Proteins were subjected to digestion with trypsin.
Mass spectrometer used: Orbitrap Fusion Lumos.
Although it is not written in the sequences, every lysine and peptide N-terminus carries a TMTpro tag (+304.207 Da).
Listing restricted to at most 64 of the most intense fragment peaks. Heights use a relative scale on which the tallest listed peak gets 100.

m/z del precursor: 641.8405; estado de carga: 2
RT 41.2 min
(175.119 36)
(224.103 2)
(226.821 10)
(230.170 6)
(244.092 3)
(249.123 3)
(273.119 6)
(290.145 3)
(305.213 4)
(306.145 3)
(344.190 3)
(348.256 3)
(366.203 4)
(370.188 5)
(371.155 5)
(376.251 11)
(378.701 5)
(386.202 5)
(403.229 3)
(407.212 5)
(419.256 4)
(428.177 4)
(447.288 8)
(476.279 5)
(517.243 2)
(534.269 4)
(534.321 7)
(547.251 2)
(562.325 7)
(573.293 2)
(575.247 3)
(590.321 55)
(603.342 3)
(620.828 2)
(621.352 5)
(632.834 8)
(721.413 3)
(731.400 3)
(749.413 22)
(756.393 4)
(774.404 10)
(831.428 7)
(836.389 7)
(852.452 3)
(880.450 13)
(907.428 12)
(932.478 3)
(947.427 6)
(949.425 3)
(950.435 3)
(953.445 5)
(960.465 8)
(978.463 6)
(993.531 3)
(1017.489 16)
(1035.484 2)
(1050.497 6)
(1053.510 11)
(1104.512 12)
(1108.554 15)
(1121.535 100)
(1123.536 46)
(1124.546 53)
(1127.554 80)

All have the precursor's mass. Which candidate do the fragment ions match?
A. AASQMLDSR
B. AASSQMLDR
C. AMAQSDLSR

Which one? B, AASSQMLDR.

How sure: 99%
Assignments:
ion	m/z
y1	175.119
y2	290.145
y3	403.229
y4	534.269
y7	836.389
y8	907.428
b1	376.251
b2	447.288
b3	534.321
b4	621.352
b5	749.413
b6	880.450
b7	993.531
b8	1108.554
y2-NH3	273.119
y3-NH3	386.202
y4-NH3	517.243
b4-H2O	603.342
b5-H2O	731.400
a1	348.256
a5	721.413
a6	852.452
prec-H2O^2	632.834
whole tag	305.213